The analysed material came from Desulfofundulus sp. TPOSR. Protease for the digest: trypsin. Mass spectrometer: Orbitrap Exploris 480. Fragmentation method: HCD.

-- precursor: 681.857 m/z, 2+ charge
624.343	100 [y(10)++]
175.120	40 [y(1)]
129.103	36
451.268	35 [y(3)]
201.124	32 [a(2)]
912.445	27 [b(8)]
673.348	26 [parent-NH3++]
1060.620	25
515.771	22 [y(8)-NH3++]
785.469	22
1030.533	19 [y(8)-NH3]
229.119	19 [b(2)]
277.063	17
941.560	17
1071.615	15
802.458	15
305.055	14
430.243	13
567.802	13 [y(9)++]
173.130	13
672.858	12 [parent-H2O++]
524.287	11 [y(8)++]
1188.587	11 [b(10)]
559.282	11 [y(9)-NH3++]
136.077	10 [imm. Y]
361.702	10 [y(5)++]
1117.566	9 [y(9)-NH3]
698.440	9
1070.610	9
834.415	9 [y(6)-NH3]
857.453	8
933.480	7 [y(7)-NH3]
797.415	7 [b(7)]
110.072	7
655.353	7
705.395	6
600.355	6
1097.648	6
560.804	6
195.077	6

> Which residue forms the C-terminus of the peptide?
It is arginine (R).

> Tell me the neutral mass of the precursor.
Multiplying (m/z − 1.00728) by 2 gives a neutral mass of 1361.699 Da.

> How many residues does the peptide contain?
Length: 11 residues.

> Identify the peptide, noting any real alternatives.
DLSPVERDIYR (prob. 99%)
Probably mixed in: LDRNGVTTVSSGEIAEGVGVSPAQVRK (4+), giving b(6) 655.353, y(7) 785.469, b(8) 857.453, y(9) 941.560, y(11) 1097.648